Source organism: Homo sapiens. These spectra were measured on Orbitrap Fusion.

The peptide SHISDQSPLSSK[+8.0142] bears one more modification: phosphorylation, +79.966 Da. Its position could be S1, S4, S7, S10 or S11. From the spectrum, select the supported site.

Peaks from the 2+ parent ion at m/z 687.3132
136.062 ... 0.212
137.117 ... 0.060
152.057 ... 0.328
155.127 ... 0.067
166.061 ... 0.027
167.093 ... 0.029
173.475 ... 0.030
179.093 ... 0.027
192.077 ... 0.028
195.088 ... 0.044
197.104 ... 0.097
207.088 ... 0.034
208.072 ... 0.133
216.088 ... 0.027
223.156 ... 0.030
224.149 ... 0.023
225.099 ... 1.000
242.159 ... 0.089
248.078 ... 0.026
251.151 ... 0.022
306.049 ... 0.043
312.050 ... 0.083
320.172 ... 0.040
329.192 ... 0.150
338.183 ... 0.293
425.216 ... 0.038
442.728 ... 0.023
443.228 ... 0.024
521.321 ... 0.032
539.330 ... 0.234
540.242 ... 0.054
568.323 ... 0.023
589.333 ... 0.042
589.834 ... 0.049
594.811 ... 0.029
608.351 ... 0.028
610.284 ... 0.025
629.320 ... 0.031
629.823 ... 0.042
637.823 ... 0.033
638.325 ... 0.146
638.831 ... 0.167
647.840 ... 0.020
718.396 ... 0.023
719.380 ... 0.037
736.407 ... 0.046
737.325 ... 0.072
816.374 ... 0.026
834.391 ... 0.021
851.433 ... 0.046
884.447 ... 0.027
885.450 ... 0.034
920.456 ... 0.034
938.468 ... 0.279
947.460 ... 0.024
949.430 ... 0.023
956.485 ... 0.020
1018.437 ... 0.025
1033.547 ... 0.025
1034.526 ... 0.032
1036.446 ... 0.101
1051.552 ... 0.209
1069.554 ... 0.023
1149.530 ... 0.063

It is on S7, making the peptide SHISDQS[+79.9663]PLSSK[+8.0142]. Looking at b4 at 425.216 and b5 at 540.242, the match is with S7, not with S4. With the modification on S7 there is a fit to y3 at 329.192 and y5 at 539.330; with it on S10 there is not. Compatible with y2 at 242.159, y3 at 329.192 and y5 at 539.330: S7. Not compatible: S11.

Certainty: 0.99
Fragment annotation: {"137.117": "y1-18", "155.127": "y1", "197.104": "a2", "207.088": "b2-18", "223.156": "int. HI-28", "224.149": "y2-18", "225.099": "b2", "242.159": "y2", "251.151": "int. HI", "320.172": "b3-18", "329.192": "y3", "338.183": "b3", "425.216": "b4", "521.321": "y5-18", "539.330": "y5", "540.242": "b5", "594.811": "y11-98(2+)", "608.351": "y6-98", "638.325": "prec-98(2+)", "638.831": "prec-98(2+) 13C", "736.407": "y7-98", "737.325": "b7-98", "816.374": "y7-18", "834.391": "y7", "851.433": "y8-98", "938.468": "y9-98", "947.460": "b9-98", "1018.437": "y9-18", "1036.446": "y9", "1051.552": "y10-98", "1149.530": "y10"}